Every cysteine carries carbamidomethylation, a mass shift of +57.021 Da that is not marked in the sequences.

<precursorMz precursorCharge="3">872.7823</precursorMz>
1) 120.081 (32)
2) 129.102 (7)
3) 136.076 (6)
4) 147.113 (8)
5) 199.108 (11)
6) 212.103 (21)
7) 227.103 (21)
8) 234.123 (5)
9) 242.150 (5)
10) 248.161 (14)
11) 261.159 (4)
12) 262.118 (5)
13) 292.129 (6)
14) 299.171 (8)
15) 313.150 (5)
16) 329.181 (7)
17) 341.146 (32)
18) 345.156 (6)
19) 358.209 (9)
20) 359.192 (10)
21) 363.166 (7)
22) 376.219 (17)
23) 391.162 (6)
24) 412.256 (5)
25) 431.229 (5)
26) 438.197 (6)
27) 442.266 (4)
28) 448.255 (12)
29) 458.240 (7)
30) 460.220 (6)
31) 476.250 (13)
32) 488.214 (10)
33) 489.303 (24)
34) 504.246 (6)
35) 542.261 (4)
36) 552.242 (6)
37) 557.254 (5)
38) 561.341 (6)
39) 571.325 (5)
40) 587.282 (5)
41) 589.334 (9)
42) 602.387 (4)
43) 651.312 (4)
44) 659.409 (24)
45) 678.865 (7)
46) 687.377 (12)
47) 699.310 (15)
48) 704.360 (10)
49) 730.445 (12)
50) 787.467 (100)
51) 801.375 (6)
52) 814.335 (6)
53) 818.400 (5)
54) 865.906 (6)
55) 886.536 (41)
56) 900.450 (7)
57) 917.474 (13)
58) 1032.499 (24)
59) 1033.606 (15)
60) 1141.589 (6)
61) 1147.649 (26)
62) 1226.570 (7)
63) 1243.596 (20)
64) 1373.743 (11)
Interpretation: FGSALLDNVDPNPENFVGAGIIQTK (prob. 0.99)
Modifications: none
Share of listed intensity explained: 91%
Bonds covered: 20 of 24
Measured neutral mass: 2615.325 Da
Order not fixed by the main ion series: F1-S3, P11-N12, P13-E14
Peak identities:
1) 120.081 (32) <F immonium>
2) 129.102 (7) <y1-H2O>
3) 136.076 (6) <none>
4) 147.113 (8) <y1>
5) 199.108 (11) <int. PE-CO>
6) 212.103 (21) <int. PN>
7) 227.103 (21) <int. PE>
8) 234.123 (5) <int. NF-CO>
9) 242.150 (5) <int. IQ>
10) 248.161 (14) <y2>
11) 261.159 (4) <none>
12) 262.118 (5) <int. NF>
13) 292.129 (6) <b3>
14) 299.171 (8) <int. GAGI>
15) 313.150 (5) <none>
16) 329.181 (7) <int. GSAL>
17) 341.146 (32) <int. NPE>
18) 345.156 (6) <b4-H2O>
19) 358.209 (9) <y3-H2O>
20) 359.192 (10) <y3-NH3>
21) 363.166 (7) <b4>
22) 376.219 (17) <y3>
23) 391.162 (6) <int. ENF>
24) 412.256 (5) <int. GIIQ>
25) 431.229 (5) <none>
26) 438.197 (6) <int. PNPE>
27) 442.266 (4) <none>
28) 448.255 (12) <a5>
29) 458.240 (7) <b5-H2O>
30) 460.220 (6) <none>
31) 476.250 (13) <b5>
32) 488.214 (10) <int. PENF>
33) 489.303 (24) <y4>
34) 504.246 (6) <none>
35) 542.261 (4) <none>
36) 552.242 (6) <int. PNPEN>
37) 557.254 (5) <none>
38) 561.341 (6) <a6>
39) 571.325 (5) <b6-H2O>
40) 587.282 (5) <int. PENFV>
41) 589.334 (9) <b6>
42) 602.387 (4) <y5>
43) 651.312 (4) <none>
44) 659.409 (24) <y6>
45) 678.865 (7) <y13-NH3 2+>
46) 687.377 (12) <y13 2+>
47) 699.310 (15) <int. PNPENF>
48) 704.360 (10) <b7>
49) 730.445 (12) <y7>
50) 787.467 (100) <y8>
51) 801.375 (6) <b8-NH3>
52) 814.335 (6) <none>
53) 818.400 (5) <b8>
54) 865.906 (6) <none>
55) 886.536 (41) <y9>
56) 900.450 (7) <b9-NH3>
57) 917.474 (13) <b9>
58) 1032.499 (24) <b10>
59) 1033.606 (15) <y10>
60) 1141.589 (6) <none>
61) 1147.649 (26) <y11>
62) 1226.570 (7) <b12-NH3>
63) 1243.596 (20) <b12>
64) 1373.743 (11) <y13>

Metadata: Sample source (organism): Homo sapiens. Experimental condition: material: kidney tissue; method: LC-MS/MS, Q Exactive HF. The fragmentation method was HCD.